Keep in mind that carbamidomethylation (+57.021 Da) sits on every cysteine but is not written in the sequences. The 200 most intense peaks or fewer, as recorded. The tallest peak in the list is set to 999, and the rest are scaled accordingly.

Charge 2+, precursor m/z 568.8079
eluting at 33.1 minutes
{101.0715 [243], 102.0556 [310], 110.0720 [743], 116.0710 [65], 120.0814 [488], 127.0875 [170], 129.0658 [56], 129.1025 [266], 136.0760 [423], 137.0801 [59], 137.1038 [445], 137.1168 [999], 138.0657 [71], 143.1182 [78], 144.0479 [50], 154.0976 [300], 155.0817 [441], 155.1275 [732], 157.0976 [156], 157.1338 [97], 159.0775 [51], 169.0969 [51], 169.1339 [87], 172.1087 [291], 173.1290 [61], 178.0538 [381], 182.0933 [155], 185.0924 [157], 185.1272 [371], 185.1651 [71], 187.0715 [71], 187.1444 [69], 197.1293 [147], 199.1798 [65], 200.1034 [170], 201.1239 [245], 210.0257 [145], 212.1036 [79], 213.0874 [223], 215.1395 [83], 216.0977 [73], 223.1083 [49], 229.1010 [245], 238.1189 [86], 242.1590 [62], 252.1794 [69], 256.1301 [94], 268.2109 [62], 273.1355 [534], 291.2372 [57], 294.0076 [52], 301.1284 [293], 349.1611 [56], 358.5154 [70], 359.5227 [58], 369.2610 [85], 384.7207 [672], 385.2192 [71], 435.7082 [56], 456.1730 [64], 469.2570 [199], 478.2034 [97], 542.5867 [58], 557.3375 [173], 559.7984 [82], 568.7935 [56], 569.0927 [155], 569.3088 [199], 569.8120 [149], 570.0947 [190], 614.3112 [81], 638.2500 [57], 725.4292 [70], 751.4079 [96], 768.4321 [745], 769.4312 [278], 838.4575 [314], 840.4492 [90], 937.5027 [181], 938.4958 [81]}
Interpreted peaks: 155.1275 [y1 +K(+8.01)] | 268.2109 [y2 +I] | 369.2610 [y3 +T] | 725.4292 [y6 +NEI] | 840.4492 [y7 +D] | 937.5027 [y8 +P] | 469.2570 [y8(2+)] | 200.1034 [b2 +QA] | 137.1168 [y1-H2O] | 182.0933 [b2-H2O] | 638.2500 [b6-NH3] | 101.0715 [a1] | 172.1087 [a2] | 559.7984 [precursor-H2O(2+)] | 102.0556 [E immonium]
What it could be:
* QAPDNEITIK(+8.01) [very high]
Modified residues: a heavy SILAC label on K10 | Elemental formula: C42[13C]6H81N11[15N]2O18 | Precursor mass error: +4.2 ppm | Matched intensity: 24% | Backbone bonds with an ion: 6 of 9 | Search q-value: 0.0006 | Neutral mass: 1135.601 Da | Order taken from the database: Q1-A2, N5-I7

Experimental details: Protein digestion was performed with trypsin. Acquired on Q Exactive with HCD.